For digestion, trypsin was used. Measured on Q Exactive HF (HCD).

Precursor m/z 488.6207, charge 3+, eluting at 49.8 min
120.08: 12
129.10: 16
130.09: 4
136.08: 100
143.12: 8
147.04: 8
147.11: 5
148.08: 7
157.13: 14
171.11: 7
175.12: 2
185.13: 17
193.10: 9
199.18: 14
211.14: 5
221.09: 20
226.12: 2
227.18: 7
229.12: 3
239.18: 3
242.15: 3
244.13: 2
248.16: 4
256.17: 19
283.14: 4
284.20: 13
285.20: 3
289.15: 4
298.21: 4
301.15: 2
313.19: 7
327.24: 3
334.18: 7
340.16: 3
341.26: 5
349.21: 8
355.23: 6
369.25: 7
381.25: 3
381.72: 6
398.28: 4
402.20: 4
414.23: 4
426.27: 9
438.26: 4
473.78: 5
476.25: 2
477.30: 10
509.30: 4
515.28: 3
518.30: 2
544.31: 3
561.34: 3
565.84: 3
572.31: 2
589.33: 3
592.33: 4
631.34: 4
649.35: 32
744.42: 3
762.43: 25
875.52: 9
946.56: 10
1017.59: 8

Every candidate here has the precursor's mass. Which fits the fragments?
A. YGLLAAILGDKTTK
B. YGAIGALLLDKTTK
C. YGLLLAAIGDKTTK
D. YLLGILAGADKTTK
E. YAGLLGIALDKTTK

Select A (YGLLAAILGDKTTK).

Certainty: confident, 99%
Ions assigned: 129.10: y1-H2O, 130.09: y1-NH3, 136.08: imm(Y), 143.12: GL-CO internal, 147.11: y1, 157.13: LA-CO internal, 171.11: GL internal, 185.13: LA internal, 193.10: a2, 199.18: LL-CO internal, 221.09: b2, 227.18: LL internal, 244.13: DK internal, 248.16: y2, 256.17: LAA internal, 284.20: GLL internal, 298.21: LLA internal, 301.15: GDK internal, 334.18: b3, 349.21: y3, 355.23: GLLA internal, 369.25: LLAA internal, 381.72: y7(2+), 402.20: GDKT internal, 414.23: LGDK internal, 438.26: y8(2+), 473.78: y9(2+), 477.30: y4, 509.30: y10(2+), 518.30: b5, 561.34: a6, 565.84: y11(2+), 589.33: b6, 592.33: y5, 631.34: y6-H2O, 649.35: y6, 744.42: y7-H2O, 762.43: y7, 875.52: y8, 946.56: y9, 1017.59: y10